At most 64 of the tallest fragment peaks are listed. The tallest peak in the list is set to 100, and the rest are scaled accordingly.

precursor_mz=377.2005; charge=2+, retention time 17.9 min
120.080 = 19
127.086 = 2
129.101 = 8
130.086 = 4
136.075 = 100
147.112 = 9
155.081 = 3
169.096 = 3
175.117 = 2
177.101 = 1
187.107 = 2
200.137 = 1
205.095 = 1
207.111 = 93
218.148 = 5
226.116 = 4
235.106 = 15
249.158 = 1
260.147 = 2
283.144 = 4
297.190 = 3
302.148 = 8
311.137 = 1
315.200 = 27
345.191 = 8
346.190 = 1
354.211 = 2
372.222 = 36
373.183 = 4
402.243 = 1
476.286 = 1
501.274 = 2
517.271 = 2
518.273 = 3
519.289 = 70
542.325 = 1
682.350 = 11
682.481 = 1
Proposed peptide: AYFGPAK [0.99]
Mods: none; Chemical formula: C37H52N8O9; Theoretical neutral mass: 752.3857 Da; Explained intensity: 94%; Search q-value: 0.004; Order taken from the database: none
Explained peaks: 136.075 imm. Y, 207.111 a2, 519.289 y5, 372.222 y4, 315.200 y3, 120.080 imm. F, 235.106 b2, 682.350 y6, 147.112 y1, 302.148 internal FGP, 129.101 y1-H2O, 218.148 y2, 226.116 internal GPA, 373.183 internal FGPA, 283.144 internal YF-CO, 130.086 y1-NH3, 155.081 internal GP, 169.096 internal PA, 297.190 y3-H2O, 127.086 internal GP-CO, 260.147 y5^2, 354.211 y4-H2O, 311.137 internal YF, 205.095 internal FG, 200.137 y2-H2O, 177.101 internal FG-CO

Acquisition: Proteolysis was carried out with trypsin. The measurements used Orbitrap Exploris 480 as the mass spectrometer and HCD for fragmentation.